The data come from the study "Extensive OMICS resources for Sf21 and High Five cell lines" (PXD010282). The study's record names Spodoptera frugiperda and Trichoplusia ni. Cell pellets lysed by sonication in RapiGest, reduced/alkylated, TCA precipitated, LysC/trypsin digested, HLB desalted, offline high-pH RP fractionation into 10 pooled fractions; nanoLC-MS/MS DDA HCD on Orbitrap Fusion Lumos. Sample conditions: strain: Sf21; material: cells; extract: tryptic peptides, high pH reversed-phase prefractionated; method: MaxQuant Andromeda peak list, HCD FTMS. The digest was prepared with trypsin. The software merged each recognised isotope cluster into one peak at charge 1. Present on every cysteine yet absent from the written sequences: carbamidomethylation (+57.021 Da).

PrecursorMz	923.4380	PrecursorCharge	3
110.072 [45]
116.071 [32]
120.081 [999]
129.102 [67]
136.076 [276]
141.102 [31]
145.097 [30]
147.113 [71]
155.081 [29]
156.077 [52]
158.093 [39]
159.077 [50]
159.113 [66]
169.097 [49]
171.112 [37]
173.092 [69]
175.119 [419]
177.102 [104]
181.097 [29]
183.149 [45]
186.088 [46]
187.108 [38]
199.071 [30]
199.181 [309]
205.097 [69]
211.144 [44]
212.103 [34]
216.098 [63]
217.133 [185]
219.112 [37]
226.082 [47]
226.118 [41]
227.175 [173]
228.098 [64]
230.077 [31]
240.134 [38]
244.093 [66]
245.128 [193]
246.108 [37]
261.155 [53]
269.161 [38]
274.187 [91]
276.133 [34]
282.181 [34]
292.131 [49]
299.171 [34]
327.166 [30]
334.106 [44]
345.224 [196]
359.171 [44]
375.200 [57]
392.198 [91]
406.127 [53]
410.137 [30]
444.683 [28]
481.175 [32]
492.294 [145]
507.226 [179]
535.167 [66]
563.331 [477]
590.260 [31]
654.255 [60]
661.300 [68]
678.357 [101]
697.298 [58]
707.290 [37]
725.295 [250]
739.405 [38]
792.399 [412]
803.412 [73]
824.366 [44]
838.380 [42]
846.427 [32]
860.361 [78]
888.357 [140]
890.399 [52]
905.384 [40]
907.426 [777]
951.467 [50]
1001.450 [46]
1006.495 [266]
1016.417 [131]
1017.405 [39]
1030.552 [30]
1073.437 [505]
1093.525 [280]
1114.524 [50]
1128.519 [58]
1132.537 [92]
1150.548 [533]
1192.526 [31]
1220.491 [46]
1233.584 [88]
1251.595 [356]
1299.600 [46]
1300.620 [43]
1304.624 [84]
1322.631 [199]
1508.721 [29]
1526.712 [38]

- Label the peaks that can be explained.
  120.08 = imm. F; 907.43 = y8; 1150.55 = y11; 563.33 = y5; 175.12 = y1; 792.40 = y7; 1251.60 = y12; 199.18 = a2; 1093.53 = y10; 136.08 = imm. Y; 1006.50 = y9; 725.30 = internal PFFDM[Oxidation]A; 1322.63 = y13; 345.22 = y3; 245.13 = internal PF; 217.13 = internal PF-CO; 507.23 = internal PFFD; 227.18 = b2; 492.29 = y4; 177.10 = internal GF-CO; 678.36 = y6; 1132.54 = y11-H2O; 274.19 = y2; 392.20 = internal PFF; 1233.58 = y12-H2O; 1304.62 = y13-H2O; 205.10 = internal GF; 173.09 = internal AT; 159.11 = internal SV-CO; 228.10 = internal TGS-H2O; 654.26 = internal PFFDM[Oxidation]; 890.40 = y8-NH3; 951.47 = b8; 159.08 = internal TG; 1114.52 = b9; 169.10 = internal SV-H2O; 292.13 = internal YQ; 1299.60 = b11; 186.09 = internal QG; 183.15 = internal LP-CO; 211.14 = internal LP; 334.11 = internal DM[Oxidation]A; 158.09 = y1-NH3; 187.11 = internal SV; 1526.71 = y15; 219.11 = internal FA; 171.11 = internal AV; 246.11 = internal TGS; 276.13 = internal GFA; 481.18 = internal FDM[Oxidation]A; 230.08 = internal DN; 410.14 = internal FDM[Oxidation]; 145.10 = internal AT-CO; 155.08 = internal AT-H2O; 1508.72 = y15-H2O

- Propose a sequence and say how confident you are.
  ILPFFDM[Oxidation]AYQGFATGSVDNDAFAVR
P(correct): 99%
Alternative assignments: none

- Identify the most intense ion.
  m/z 120.081 corresponds to imm. F, i.e. the immonium ion of phenylalanine.

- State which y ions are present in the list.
  y1, y2, y3, y4, y5, y6, y7, y8, y9, y10, y11, y12, y13 and y15.

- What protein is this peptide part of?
  Aspartate aminotransferase (LOC118273610, A0A9R0EP19, Spodoptera frugiperda), residues 237 to 261 (shared; other genes: 1).